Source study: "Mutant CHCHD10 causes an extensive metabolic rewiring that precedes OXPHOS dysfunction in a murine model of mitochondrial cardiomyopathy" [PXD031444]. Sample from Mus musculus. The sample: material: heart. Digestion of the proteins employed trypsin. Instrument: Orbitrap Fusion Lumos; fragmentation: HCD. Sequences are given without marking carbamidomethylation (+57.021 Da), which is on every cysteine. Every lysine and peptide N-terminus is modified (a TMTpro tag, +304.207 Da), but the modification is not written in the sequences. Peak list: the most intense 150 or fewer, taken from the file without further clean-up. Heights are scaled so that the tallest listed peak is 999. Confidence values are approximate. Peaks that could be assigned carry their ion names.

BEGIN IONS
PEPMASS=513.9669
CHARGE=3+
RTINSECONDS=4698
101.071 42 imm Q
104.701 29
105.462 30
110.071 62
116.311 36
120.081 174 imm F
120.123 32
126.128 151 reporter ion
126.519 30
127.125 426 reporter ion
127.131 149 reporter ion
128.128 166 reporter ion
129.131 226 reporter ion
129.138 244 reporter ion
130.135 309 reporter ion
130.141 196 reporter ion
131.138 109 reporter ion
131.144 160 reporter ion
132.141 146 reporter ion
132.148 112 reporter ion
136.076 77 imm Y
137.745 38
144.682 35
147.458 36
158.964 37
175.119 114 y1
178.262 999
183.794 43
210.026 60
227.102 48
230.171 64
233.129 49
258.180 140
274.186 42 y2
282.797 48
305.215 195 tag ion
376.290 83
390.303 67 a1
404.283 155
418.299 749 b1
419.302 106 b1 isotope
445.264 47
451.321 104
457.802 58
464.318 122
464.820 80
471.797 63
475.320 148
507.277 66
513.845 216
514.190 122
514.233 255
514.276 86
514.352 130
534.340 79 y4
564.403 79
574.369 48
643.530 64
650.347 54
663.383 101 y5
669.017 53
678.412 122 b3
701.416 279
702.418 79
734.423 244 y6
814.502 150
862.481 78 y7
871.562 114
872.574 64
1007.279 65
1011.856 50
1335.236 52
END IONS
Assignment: LPYQAEFLVR (99%)
Formula: C67[13C]7H115N15[15N]2O18
Calculated mass: 1538.8782 Da
Share of listed intensity explained: 49%
Organism: Mus musculus
Neutral mass: 1538.879 Da
Order taken from the database: P2-Y3, F7-L8